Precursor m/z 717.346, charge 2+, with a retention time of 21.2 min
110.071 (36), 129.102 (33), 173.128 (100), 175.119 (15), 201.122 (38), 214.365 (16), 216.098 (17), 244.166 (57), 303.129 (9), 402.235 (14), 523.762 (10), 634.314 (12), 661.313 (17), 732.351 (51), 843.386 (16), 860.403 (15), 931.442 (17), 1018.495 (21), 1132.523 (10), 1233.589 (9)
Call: SITNSAQAGSDGTPK
Confidence: very high, 99%
Modified residues: none; Matched intensity: 83%; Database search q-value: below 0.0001; Protein match: Uncharacterized protein (DPMN_164669, A0A9D4IVU8); Location: 72-86; Organism: Dreissena polymorpha; Observed mass: 1432.677 Da; Order not shown by the fragments: S1-I2, G9-D11, G12-T13, P14-K15
Matched peaks:
  173.128 a2
  244.166 y2
  732.351 y8
  201.122 b2
  129.102 y1-H2O
  1018.495 y11
  661.313 y7
  216.098 int(TN)
  931.442 y10
  843.386 y9-NH3
  860.403 y9
  402.235 y4
  1132.523 y12
  1233.589 y13
  303.129 int(TNS)

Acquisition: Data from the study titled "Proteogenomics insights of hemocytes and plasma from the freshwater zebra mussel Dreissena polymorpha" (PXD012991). Species: Dreissena polymorpha. The protein sample was treated with trypsin for digestion. Spectrometer: Q Exactive.